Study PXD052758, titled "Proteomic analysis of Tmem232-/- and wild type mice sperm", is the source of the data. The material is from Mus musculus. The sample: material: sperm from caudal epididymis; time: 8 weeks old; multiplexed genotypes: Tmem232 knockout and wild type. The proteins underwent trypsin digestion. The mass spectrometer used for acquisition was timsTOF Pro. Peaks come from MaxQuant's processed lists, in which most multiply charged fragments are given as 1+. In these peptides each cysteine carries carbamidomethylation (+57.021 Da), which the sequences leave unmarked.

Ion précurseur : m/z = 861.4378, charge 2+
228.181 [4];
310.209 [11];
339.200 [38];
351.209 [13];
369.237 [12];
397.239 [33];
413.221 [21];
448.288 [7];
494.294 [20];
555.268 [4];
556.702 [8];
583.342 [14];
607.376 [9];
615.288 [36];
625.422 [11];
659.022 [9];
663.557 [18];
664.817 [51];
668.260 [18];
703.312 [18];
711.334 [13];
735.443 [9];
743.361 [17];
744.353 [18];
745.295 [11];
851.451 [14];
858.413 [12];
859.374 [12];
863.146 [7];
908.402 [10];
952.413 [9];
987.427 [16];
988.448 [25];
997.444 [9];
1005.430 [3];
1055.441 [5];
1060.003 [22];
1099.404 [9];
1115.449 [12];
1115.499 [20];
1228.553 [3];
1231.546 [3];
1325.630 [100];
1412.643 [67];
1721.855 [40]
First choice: [+26.0157]-LGLSPLQEDCVATHR
Confidence: 0.85
Could also be: another sequence or form, 0.15
Modifications: an acetaldehyde adduct on the N-terminus; Calculated monoisotopic mass: 1720.8567 Da; Error: +2.5 ppm; Share of listed intensity explained: 51%; Cleavages seen: 8 of 14; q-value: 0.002; From protein: Hexokinase-2 (Hk2, O08528); Protein's organism: Mus musculus; Observed mass: 1720.861 Da; Order not shown by the fragments: L1-L3, E8-D9, V11-A12, T13-R15
Labelled peaks:
310.209  b3+
339.200  int(PLQ)
397.239  b4+
413.221  y3+
494.294  b5+
583.342  y5+
607.376  b6+
735.443  b7+
743.361  y6+
987.427  y8+
1115.499  y9+
1228.553  y10+
1325.630  y11+
1412.643  y12+
1721.855  precursor+